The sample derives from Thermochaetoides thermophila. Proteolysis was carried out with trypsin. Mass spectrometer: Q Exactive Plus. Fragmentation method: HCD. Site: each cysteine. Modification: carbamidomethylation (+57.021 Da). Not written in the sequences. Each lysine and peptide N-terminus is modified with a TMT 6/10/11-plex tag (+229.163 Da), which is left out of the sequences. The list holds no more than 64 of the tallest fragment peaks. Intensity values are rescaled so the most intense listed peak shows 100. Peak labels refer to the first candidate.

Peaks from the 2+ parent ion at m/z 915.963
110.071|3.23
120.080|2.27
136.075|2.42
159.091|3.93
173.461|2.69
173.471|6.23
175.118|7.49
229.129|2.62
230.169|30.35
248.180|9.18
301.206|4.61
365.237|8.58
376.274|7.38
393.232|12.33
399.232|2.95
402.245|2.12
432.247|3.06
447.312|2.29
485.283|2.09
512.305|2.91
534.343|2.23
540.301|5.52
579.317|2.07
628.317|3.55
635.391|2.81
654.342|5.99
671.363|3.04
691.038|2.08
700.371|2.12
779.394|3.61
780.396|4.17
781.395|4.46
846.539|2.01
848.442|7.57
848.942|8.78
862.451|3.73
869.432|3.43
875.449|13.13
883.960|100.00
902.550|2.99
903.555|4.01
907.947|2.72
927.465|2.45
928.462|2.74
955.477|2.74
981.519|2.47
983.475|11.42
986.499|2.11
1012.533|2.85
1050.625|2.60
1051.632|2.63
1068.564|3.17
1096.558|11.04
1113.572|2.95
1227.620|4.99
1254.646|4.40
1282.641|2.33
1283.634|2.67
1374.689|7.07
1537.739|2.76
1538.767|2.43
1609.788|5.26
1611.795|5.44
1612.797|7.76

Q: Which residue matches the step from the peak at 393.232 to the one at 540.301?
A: Gap: 147.069 | Match: phenylalanine (F) | Residue mass: 147.068

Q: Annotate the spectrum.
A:
| m/z | ion |
|---|---|
| 883.960 | precursor-CH4SO++ |
| 230.169 | tag ion |
| 393.232 | b1+ |
| 983.475 | b6+ |
| 1096.558 | b7+ |
| 365.237 | a1+ |
| 848.442 | y6+ |
| 175.118 | y1+ |
| 1374.689 | y11-CH4SO+ |
| 654.342 | b3+ |
| 540.301 | b2+ |
| 1227.620 | y10-CH4SO+ |
| 1254.646 | a8+ |
| 159.091 | imm(W) |
| 869.432 | b5+ |
| 1068.564 | a7+ |
| 671.363 | y5-CH4SO+ |
| 1113.572 | y9-CH4SO+ |
| 512.305 | a2+ |
| 1012.533 | y8-CH4SO+ |
| 955.477 | a6+ |
| 1283.634 | b8+ isotope |
| 136.075 | imm(Y) |
| 1282.641 | b8+ |
| 120.080 | imm(F) |
| 402.245 | y3+ |
| 485.283 | y4-CH4SO+ |

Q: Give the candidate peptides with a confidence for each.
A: YFNTNNIWM[+15.9949]NLR - 99%
Looks chimeric with: AMFAEFGPITSAK (2+), giving y1+ 376.274, b2+ 432.247, y2+ 447.312, y3+ 534.343, b3+ 579.317, y4+ 635.391, b5+ 779.394, y7+ 902.550